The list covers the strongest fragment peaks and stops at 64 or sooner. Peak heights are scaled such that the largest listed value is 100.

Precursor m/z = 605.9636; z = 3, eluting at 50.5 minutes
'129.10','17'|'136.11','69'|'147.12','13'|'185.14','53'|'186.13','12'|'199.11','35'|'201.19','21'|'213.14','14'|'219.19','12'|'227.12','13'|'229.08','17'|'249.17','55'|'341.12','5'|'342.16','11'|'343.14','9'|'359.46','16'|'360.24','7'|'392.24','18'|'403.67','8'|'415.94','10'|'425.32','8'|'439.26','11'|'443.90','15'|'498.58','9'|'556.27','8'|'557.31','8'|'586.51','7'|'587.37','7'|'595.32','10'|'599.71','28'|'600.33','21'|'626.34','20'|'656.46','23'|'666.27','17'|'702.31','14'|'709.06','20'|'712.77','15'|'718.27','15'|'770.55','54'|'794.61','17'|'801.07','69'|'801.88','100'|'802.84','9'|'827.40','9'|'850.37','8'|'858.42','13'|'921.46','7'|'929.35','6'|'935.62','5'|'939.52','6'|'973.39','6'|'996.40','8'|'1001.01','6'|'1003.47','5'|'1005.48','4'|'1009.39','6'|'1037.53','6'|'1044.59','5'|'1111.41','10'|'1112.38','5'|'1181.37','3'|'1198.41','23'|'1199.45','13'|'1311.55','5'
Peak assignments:
- 147.12: y1 +K
- 996.40: y8
- 498.58: y8 2+
- 1111.41: y9 +N[Deamidated]
- 556.27: y9 2+
- 1198.41: y10 +S
- 599.71: y10 2+
- 1311.55: y11 +I
- 656.46: y11 2+
- 712.77: y12 2+ +L
- 770.55: y13 2+ +D
- 392.24: b3 +YLD
- 935.62: b8
- 129.10: y1-H2O
- 702.31: b12-H2O 2+
- 249.17: a2
- 136.11: immonium Y
- 1112.38: y9 isotope
- 1199.45: y10 isotope
Best hit: YLDLISN[Deamidated]DESRNTFK
Posterior probability: 85%
Next best: YLDLISNDESRN[Deamidated]TFK 15%
Too few site-determining ions to place the modification firmly.
Modifications: deamidation on N7
Formula: C79H122N20O29
Theoretical neutral mass: 1814.8687 Da
Mass error: +0.2 ppm
Precursor neutral mass: 1814.869 Da
Stretches of unproven order: Y1-L2, E9-F14

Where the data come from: The enzyme used for digestion was trypsin. For these measurements the instrument was Orbitrap Fusion and fragmentation was done by HCD. Fragments were measured at unit resolution, so match them within 0.5 m/z.